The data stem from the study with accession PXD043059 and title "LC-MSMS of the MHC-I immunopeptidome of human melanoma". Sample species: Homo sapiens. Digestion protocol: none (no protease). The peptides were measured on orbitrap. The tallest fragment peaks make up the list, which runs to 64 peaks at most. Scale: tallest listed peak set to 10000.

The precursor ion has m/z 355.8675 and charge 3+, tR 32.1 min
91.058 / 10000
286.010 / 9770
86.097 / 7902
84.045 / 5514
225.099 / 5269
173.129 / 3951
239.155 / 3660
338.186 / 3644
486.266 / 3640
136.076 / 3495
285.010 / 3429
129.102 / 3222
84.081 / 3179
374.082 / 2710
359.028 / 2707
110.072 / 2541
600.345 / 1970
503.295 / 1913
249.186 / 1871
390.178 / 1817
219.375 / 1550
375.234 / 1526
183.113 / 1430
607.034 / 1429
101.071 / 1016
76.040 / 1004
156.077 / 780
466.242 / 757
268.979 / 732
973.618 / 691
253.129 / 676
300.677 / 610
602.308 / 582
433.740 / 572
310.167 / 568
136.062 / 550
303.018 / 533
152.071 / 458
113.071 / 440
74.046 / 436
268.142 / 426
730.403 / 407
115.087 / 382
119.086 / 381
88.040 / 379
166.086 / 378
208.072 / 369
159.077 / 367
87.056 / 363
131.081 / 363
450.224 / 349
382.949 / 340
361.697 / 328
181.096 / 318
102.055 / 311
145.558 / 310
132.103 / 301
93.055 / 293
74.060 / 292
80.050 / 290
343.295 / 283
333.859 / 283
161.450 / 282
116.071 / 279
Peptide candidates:
* SHLQPQRSI, high
Mass error: +7.5 ppm
Intensity explained: 34%
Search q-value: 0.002
Source protein: Ribosome quality control complex subunit NEMF (NEMF, O60524)
Location: 785-793
Protein's organism: Homo sapiens
Measured neutral mass: 1064.581 Da
Interpreted peaks: 132.103 -> y1; 375.234 -> y3; 503.295 -> y4; 600.345 -> y5; 300.677 -> y5^2; 225.099 -> b2; 338.186 -> b3; 466.242 -> b4; 486.266 -> y4-NH3; 84.045 -> imm Q-NH3; 86.097 -> imm L/I; 101.071 -> imm Q; 110.072 -> imm H